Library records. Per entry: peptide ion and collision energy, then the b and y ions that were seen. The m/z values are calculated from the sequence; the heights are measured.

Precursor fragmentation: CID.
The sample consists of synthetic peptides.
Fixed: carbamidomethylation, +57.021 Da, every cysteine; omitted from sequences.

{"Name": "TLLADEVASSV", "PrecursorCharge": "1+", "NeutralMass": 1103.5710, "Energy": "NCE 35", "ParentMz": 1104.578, "mass_to_charge": [514.287,643.330,706.325,742.398,777.362,813.435,890.447,900.467,987.499,1003.531], "rel": [33,197,33,688,164,410,377,720,999,49], "assignment": ["b5","b6","y7","b7","y8","b8","y9","b9","b10","y10"]}

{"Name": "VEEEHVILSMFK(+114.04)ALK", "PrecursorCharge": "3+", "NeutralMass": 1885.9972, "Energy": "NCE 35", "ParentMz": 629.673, "mass_to_charge": [229.118,260.197,287.190,312.635,331.234,358.161,360.724,362.169,418.711,426.244,469.760,475.253,487.203,518.769,526.302,573.372,582.844,584.289,624.262,657.824,700.908,720.440,723.331,765.429,778.893,814.411,829.950,836.415,851.481,870.953,894.472,938.513,949.499,1036.531,1051.597,1164.681,1167.571,1263.749,1314.640], "rel": [190,170,30,50,200,60,130,40,110,190,290,80,130,260,470,739,200,200,10,70,130,999,350,330,270,160,939,619,579,749,270,559,430,260,180,50,50,10,70], "assignment": ["b2","y2","y4(2+)","b5(2+)","y3","b3","y5(2+)","b6(2+)","b7(2+)","y6(2+)","y7(2+)","b8(2+)","b4","b9(2+)","y8(2+)","y4","y9(2+)","b10(2+)","b5","b11(2+)","y11(2+)","y5","b6","y12(2+)","b12(2+)","b13(2+)","y13(2+)","b7","y6","b14(2+)","y14(2+)","y7","b8","b9","y8","y9","b10","y10","b11"]}

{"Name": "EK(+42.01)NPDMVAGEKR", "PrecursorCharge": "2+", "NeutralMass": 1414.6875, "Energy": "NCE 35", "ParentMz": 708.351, "mass_to_charge": [300.155,303.214,395.716,414.198,428.697,432.257,453.229,489.278,492.726,501.755,511.251,557.248,558.777,560.315,621.295,626.278,643.830,659.383,757.319,790.424,856.387,905.451,927.424,984.445,1002.504,1113.488,1116.547,1241.583,1286.652], "rel": [180,180,290,190,20,40,10,160,30,260,30,40,260,380,50,150,410,260,40,549,40,60,40,40,999,90,370,30,40], "assignment": ["b2","y2","y7(2+)","b3","b7(2+)","y3","y8(2+)","y4","b9(2+)","y9(2+)","b4","b10(2+)","y10(2+)","y5","b11(2+)","b5","y11(2+)","y6","b6","y7","b7","y8","b8","b9","y9","b10","y10","b11","y11"]}

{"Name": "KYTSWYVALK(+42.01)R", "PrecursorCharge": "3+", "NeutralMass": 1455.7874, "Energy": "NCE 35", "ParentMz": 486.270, "mass_to_charge": [175.119,229.658,265.176,314.711,333.666,345.224,393.213,396.242,415.198,458.309,464.732,480.245,500.250,529.346,532.798,556.792,628.414,641.845,664.854,666.325,829.388,928.456,999.493], "rel": [20,90,250,210,10,410,30,80,170,999,879,30,450,949,10,270,210,50,20,80,370,190,60], "assignment": ["y1","y3(2+)","y4(2+)","y5(2+)","b5(2+)","y2","b3","y6(2+)","b6(2+)","y3","b7(2+)","b4","b8(2+)","y4","y8(2+)","b9(2+)","y5","b10(2+)","y10(2+)","b5","b6","b7","b8"]}

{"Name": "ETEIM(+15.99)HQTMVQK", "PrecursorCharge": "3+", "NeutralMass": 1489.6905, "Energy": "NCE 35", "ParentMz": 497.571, "mass_to_charge": [374.240,436.226,505.280,509.744,566.286,606.328,630.807], "rel": [30,130,20,999,180,20,70], "assignment": ["y3","y7(2+)","y4","y8(2+)","y9(2+)","y5","y10(2+)"]}

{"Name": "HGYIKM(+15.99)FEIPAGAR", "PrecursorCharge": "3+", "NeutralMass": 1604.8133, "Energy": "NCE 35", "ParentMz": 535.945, "mass_to_charge": [195.088,236.137,303.178,358.151,374.215,430.735,447.221,471.235,504.253,511.742,568.300,584.352,599.330,616.810,624.842,652.329,680.840,706.374,713.394,716.358,734.884,746.365,860.462,1007.498,1135.593], "rel": [42,84,28,56,56,14,56,999,84,155,267,183,113,14,42,14,14,98,84,14,267,28,113,14,28], "assignment": ["b2","y5(2+)","y3","b3","y4","y8(2+)","b7(2+)","b4","y9(2+)","b8(2+)","y10(2+)","y6","b5","b10(2+)","y11(2+)","b11(2+)","b12(2+)","y12(2+)","y7","b13(2+)","y13(2+)","b6","y8","y9","y10"]}

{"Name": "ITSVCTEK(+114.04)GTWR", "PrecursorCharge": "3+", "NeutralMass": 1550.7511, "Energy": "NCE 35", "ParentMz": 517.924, "mass_to_charge": [175.119,215.139,361.198,381.206,401.239,445.728,462.246,496.251,576.267,625.801,662.318,669.317,719.841,761.405,991.496], "rel": [10,110,20,60,10,10,20,30,100,70,10,999,280,20,10], "assignment": ["y1","b2","y2","y5(2+)","b4","y6(2+)","y3","y7(2+)","y8(2+)","y9(2+)","b6","y10(2+)","y11(2+)","y5","y7"]}

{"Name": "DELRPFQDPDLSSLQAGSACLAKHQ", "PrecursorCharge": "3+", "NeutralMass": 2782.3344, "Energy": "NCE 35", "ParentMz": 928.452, "mass_to_charge": [284.135,358.161,379.695,412.230,414.213,457.729,483.267,486.240,501.238,514.262,521.759,585.788,596.352,607.278,611.315,642.330,663.820,685.846,707.336,729.362,750.852,756.382,758.383,785.904,807.394,827.419,843.417,871.423,886.442,891.944,906.942,914.451,935.453,949.457,971.473,978.969,1001.469,1013.487,1014.487,1042.510,1087.021,1094.502,1098.521,1135.547,1151.044,1170.568,1186.563,1213.548,1250.610,1283.652,1319.140,1326.632,1370.685,1413.664,1457.717,1500.697,1613.781,1741.839,1812.876], "rel": [80,20,10,80,20,20,80,60,20,160,50,40,70,50,10,60,160,70,110,80,100,140,80,350,230,190,60,240,310,999,260,200,20,40,549,30,869,30,100,470,20,50,30,190,90,160,100,250,30,90,30,160,60,90,30,80,90,40,40], "assignment": ["y2","b3","b6(2+)","y3","y7(2+)","y8(2+)","y4","y9(2+)","b8(2+)","b4","y10(2+)","y11(2+)","y5","b10(2+)","b5","y12(2+)","b11(2+)","y13(2+)","b12(2+)","y14(2+)","b13(2+)","y6","b6","y15(2+)","b14(2+)","y7","y16(2+)","b15(2+)","b7","y17(2+)","b16(2+)","y8","b17(2+)","y18(2+)","y9","b18(2+)","b8","y19(2+)","b19(2+)","y10","y20(2+)","b20(2+)","b9","y21(2+)","b21(2+)","y11","b22(2+)","b10","b23(2+)","y12","b24(2+)","b11","y13","b12","y14","b13","b14","b15","b16"]}

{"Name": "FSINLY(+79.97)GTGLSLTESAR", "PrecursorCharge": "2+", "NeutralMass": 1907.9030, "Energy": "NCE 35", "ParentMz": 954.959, "mass_to_charge": [333.188,348.192,462.231,563.278,575.319,667.803,676.362,724.345,763.394,781.367,818.348,837.909,875.370,876.479,881.425,933.500,976.418,1033.439,1034.548,1091.569,1146.523,1233.555,1334.599,1346.639,1447.687,1561.726,1576.729,1663.761,1734.799], "rel": [90,10,190,360,100,10,240,60,909,290,280,200,80,190,60,689,60,40,220,999,200,50,819,70,330,150,50,20,40], "assignment": ["y3","b3","y4","y5","b5","y12(2+)","y6","y13(2+)","y7","y14(2+)","b6","y15(2+)","b7","y8","y16(2+)","y9","b8","b9","y10","y11","b10","b11","y12","b12","y13","y14","b14","b15","b16"]}

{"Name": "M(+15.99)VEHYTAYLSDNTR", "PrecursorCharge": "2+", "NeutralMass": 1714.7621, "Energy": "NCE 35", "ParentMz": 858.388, "mass_to_charge": [376.154,390.210,505.237,513.213,592.269,670.815,676.276,705.353,735.336,777.324,784.871,848.361,868.416,939.453,1011.424,1040.501,1124.508,1203.564,1211.540,1326.567,1340.623,1469.666], "rel": [91,204,68,159,340,295,272,363,114,136,91,159,409,386,204,999,182,749,45,182,272,91], "assignment": ["b3","y3","y4","b4","y5","y11(2+)","b5","y6","y12(2+)","b6","y13(2+)","b7","y7","y8","b8","y9","b9","y10","b10","b11","y11","y12"]}